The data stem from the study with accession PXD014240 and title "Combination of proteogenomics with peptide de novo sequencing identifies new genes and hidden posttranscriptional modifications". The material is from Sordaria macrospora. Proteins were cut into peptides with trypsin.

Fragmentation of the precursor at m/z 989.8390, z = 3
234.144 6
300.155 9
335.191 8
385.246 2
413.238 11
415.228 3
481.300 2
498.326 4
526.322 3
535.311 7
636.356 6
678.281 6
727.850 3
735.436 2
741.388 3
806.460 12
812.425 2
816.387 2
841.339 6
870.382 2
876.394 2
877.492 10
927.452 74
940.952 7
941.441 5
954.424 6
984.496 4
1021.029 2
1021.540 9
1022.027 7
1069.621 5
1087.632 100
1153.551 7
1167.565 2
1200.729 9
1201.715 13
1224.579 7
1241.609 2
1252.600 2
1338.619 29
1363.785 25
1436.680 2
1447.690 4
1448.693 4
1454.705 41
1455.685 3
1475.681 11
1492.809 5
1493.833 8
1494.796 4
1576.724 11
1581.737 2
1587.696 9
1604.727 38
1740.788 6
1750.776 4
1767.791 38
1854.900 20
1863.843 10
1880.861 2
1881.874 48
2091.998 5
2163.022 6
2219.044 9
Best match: ADEIIRNDPEANHEYLPIAGLTSLTSK (0.98)
Modified residues: none
Molecular formula: C129H207N35O45
Error: -1.1 ppm
Bonds covered: 16 of 26
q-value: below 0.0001
Taxon: Sordaria macrospora
Order not shown by the fragments: A1-N7, P9-E10, P17-I18, S23-L24, S26-K27
Peak identities: 234.14 = y2; 335.19 = y3; 535.31 = y5; 636.36 = y6; 678.28 = internal PEANHE; 806.46 = y8; 812.43 = b7; 877.49 = y9; 927.45 = b8; 940.95 = b16 2+; 1021.03 = y19 2+; 1069.62 = y11-H2O; 1087.63 = y11; 1153.55 = b10; 1200.73 = y12; 1224.58 = b11; 1338.62 = b12; 1363.79 = y13; 1447.69 = a13; 1448.69 = a13 isotope; 1475.68 = b13; 1492.81 = y14; 1576.72 = a14; 1587.70 = b14-NH3; 1604.73 = b14; 1750.78 = b15-NH3; 1767.79 = b15; 1863.84 = b16-NH3; 1880.86 = b16; 2219.04 = b20
Another precursor seems to contribute: IGELLPEGELLQEGSPGNK/2 at m/z 990.52, with 300.16 = b3; 413.24 = b4; 415.23 = y4; 526.32 = b5; 816.39 = y8; 1454.71 = y14